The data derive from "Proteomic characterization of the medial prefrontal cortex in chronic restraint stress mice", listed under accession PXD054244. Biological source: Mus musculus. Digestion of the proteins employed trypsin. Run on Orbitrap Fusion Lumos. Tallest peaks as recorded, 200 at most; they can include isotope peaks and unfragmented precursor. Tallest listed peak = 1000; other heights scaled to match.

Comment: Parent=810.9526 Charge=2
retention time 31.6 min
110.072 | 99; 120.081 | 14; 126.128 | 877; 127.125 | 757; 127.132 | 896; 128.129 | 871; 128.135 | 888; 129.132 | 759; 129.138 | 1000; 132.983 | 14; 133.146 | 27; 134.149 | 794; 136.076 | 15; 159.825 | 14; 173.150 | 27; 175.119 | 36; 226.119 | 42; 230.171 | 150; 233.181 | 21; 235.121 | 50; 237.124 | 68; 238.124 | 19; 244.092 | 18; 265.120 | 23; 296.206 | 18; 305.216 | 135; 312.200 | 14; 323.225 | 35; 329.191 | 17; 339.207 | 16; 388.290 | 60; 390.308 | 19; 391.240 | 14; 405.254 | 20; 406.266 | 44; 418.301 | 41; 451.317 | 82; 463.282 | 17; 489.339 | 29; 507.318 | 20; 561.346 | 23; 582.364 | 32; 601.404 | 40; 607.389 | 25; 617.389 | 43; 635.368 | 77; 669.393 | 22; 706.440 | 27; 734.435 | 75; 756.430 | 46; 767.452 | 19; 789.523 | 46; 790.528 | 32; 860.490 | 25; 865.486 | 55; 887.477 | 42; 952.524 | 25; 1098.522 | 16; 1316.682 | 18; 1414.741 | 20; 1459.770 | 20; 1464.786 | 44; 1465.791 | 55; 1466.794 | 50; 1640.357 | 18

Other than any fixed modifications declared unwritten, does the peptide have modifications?
Yes, record a TMTpro tag on the N-terminus and a TMTpro tag on K9.

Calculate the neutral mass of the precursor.
With 1.00728 as the proton mass, (m/z − 1.00728) × 2 = 1619.891 Da.

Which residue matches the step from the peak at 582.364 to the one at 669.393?
The step is 87.029; serine (S) has residue mass 87.032 and matches it.

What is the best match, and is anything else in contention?
(tmtpro)-TTQVMSSMK(tmtpro)
Posterior probability: 0.99

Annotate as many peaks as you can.
129.138 is reporter, 127.132 is reporter, 128.135 is reporter, 126.128 is reporter, 128.129 is reporter, 134.149 is reporter, 129.132 is reporter, 127.125 is reporter, 305.216 is tag ion, 451.317 is y1, 635.368 is b3, 734.435 is b4, 865.486 is b5, 756.430 is y4, 406.266 is b1, 887.477 is y5, 582.364 is y2, 133.146 is reporter, 952.524 is b6, 607.389 is a3, 669.393 is y3, 507.318 is b2

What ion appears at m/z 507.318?
m/z 507.318: b2, the first 2 residues (TT), charge 1+.

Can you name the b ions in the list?
b1, b2, b3, b4, b5 and b6.